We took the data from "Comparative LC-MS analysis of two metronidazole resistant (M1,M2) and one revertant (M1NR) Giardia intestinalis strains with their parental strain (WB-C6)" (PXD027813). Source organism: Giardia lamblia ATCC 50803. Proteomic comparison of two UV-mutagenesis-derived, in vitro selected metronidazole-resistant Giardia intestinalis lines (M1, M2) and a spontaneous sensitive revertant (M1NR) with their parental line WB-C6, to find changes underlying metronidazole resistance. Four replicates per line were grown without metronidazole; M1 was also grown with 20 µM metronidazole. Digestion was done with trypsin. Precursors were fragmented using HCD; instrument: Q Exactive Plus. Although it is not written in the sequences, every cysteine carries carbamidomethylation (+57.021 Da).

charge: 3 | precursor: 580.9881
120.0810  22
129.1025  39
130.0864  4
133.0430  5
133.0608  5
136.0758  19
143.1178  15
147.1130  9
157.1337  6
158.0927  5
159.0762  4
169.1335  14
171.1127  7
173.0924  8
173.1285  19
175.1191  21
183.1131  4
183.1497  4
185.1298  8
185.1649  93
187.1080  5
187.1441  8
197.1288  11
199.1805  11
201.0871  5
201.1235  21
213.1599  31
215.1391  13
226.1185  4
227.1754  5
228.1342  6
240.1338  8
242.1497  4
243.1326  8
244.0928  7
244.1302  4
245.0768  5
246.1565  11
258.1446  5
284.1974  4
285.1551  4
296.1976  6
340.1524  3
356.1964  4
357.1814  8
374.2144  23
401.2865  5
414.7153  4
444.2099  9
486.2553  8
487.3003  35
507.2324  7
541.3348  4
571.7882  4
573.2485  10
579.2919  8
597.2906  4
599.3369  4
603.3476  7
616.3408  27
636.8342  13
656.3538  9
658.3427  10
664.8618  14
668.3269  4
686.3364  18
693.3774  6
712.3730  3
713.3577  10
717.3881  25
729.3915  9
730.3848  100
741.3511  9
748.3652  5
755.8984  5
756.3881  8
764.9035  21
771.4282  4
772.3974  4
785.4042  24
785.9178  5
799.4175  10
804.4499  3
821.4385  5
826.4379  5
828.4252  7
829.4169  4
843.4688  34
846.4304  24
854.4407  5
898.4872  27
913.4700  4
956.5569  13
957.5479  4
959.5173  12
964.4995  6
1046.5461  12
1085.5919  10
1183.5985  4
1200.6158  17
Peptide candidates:
#1 VIAEKDEIINELQAR (prob. 65%)
#2 VIAEKDELINELQAR (prob. 35%)
Leucine and isoleucine cannot be told apart here.
Labelled peaks under the best match:
- y1, 175.1191
- y2, 246.1565
- y3, 374.2144
- y4, 487.3003
- y5, 616.3408
- y6, 730.3848
- y7, 843.4688
- y8, 956.5569
- y9, 1085.5919
- y10, 1200.6158
- y11++, 664.8618
- y13++, 764.9035
- y14++, 821.4385
- b2, 213.1599
- b3, 284.1974
- b5, 541.3348
- b7, 785.4042
- b8, 898.4872
- y1-NH3, 158.0927
- y6-H2O, 712.3730
- y6-NH3, 713.3577
- y7-NH3, 826.4379
- y10-NH3, 1183.5985
- y13-H2O++, 755.8984
- y13-NH3++, 756.3881
- a2, 185.1649
- IA-CO internal, 157.1337
- AE-CO internal, 173.0924
- IA internal, 185.1298
- II-CO internal, 199.1805
- AE internal, 201.0871
- EI-CO internal, 215.1391
- II internal, 227.1754
- IN internal, 228.1342
- EK-H2O internal, 240.1338
- LQ internal, 242.1497
- EI internal, 243.1326
- NE internal, 244.0928
- KD internal, 244.1302
- DE internal, 245.0768
- EK internal, 258.1446
- AEKD internal, 444.2099
- KDEI internal, 486.2553